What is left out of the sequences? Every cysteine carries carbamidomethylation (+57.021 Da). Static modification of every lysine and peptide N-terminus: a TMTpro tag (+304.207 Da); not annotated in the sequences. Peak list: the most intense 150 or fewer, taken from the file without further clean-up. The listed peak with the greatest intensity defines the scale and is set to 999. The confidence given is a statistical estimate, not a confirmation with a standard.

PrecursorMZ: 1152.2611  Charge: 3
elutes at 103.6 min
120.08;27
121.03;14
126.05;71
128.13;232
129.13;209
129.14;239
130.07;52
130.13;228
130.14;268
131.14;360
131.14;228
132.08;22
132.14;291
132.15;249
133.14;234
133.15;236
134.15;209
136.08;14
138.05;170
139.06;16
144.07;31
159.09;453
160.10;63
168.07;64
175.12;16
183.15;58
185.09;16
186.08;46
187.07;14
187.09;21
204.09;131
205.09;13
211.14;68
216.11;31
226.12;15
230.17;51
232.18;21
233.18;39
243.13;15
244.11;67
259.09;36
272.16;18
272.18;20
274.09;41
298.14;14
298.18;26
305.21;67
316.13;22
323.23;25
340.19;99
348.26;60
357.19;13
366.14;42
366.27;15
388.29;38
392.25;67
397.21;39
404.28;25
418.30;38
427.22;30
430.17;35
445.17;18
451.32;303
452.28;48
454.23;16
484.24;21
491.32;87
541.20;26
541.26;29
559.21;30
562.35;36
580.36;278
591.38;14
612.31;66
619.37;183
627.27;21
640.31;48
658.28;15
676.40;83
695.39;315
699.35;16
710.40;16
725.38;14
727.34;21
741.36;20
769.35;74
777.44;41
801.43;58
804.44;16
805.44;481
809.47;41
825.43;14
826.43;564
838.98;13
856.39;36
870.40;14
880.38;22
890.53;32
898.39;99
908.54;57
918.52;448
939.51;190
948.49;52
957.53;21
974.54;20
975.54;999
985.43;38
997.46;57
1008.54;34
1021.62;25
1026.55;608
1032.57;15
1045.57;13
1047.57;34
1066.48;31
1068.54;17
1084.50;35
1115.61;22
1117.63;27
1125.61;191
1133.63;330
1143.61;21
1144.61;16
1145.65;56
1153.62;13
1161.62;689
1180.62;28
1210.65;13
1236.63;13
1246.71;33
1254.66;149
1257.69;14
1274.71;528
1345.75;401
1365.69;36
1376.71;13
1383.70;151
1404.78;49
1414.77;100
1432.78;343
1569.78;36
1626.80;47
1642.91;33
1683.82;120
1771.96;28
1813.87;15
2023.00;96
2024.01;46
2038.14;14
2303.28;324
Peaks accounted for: 451.32 y1, 580.36 y2, 695.39 y3, 826.43 y4, 939.51 y5, 1026.55 y6, 1125.61 y7, 1254.66 y8, 1383.70 y9, 1569.78 y10, 1626.80 y11, 1683.82 y12, 2023.00 y15, 392.25 b1, 491.32 b2, 619.37 b3, 676.40 b4, 805.44 b5, 918.52 b6, 975.54 b7, 1161.62 b8, 1274.71 b9, 1345.75 b10, 1432.78 b11, 1642.91 b13, 1771.96 b14, 562.35 y2-H2O, 1008.54 y6-H2O, 1365.69 y9-H2O, 957.53 b7-H2O, 1143.61 b8-H2O, 1414.77 b11-H2O, 591.38 a3, 777.44 a5, 890.53 a6, 1133.63 a8, 1246.71 a9, 1404.78 a11, 183.15 internal PL-CO, 185.09 internal SP, 187.07 internal GE, 211.14 internal PL, 216.11 internal GW-CO, 243.13 internal EL, 244.11 internal GW, 259.09 internal EE, 272.16 internal IAS, 298.18 internal SPL, 316.13 internal WE, 340.19 internal PLE, 357.19 internal LGW, 397.21 internal PLEG, 427.22 internal SPLE, 430.17 internal EGGW, 445.17 internal WEE, 454.23 internal PLEGG, 640.31 internal PLEGGW, 159.09 immonium W, 305.21 intact tag, 128.13 tag reporter, 129.13 tag reporter, 129.14 tag reporter, 130.13 tag reporter, 130.14 tag reporter, 131.14 tag reporter, 131.14 tag reporter, 132.14 tag reporter, 132.15 tag reporter, 133.14 tag reporter, 133.15 tag reporter, 134.15 tag reporter, 160.10 immonium W 13C, 1144.61 b8-H2O 13C, 2024.01 y15 13C
Putative IDs:
1) SVQGELGWIASPLEGGWEEVSIMDEK (0.99)
Molecular formula: C142[13C]14H242N32[15N]4O49S
Matched intensity: 81%
Cleavages seen: 24 of 25
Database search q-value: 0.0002
From protein: receptor protein-tyrosine kinase (Epha4, D3ZZK3)
Location: 38-63
Measured neutral mass: 3453.761 Da
Order not shown by the fragments: P12-L13

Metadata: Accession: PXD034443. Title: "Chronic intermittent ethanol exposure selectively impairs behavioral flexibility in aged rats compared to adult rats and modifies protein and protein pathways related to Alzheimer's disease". Species of origin: Rattus norvegicus. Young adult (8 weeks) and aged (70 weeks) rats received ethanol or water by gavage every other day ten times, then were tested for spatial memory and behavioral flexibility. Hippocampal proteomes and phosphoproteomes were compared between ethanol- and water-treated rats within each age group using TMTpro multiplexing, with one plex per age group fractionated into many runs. Sample details: material: hippocampus; time: aged (70 weeks old at start); tmt mix: ethanol gavage and water gavage rats; fraction: 23. Digestion enzyme: trypsin. Data were collected on Q Exactive HF.